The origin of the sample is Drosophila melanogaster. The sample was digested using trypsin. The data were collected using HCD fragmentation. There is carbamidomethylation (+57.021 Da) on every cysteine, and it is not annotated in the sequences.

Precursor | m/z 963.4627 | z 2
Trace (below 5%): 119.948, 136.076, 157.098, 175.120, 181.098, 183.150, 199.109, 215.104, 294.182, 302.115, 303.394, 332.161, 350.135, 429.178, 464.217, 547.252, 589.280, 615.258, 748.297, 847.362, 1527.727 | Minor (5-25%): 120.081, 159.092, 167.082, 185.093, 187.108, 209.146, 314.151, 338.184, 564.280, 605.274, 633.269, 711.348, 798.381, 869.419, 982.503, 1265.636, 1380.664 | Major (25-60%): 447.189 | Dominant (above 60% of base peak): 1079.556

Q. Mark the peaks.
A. 1079.56 = y9, 447.19 = internal PSFD, 1265.64 = y10, 564.28 = y4, 798.38 = y6, 869.42 = y7, 633.27 = internal PSFDW, 185.09 = internal PS, 338.18 = y2, 1380.66 = y11, 187.11 = a2, 314.15 = internal PSF-18, 711.35 = y5, 120.08 = imm(F), 167.08 = internal PS-18, 982.50 = y8, 159.09 = imm(W), 157.10 = internal PS-28, 175.12 = y1, 332.16 = internal PSF, 547.25 = y4-17, 302.12 = internal DW, 1527.73 = y12, 350.14 = internal SFD, 847.36 = b7, 136.08 = imm(Y), 215.10 = b2

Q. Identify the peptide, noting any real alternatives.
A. DVPSFDWPIASFPEYR (confidence 0.99)

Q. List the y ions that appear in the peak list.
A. y1, y2, y4, y5, y6, y7, y8, y9, y10, y11 and y12.

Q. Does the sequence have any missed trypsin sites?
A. None were missed.

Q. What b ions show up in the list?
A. b2 and b7.

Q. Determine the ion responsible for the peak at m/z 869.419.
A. It is y7 at m/z 869.419: the last 7 residues (ASFPEYR), charge 1+.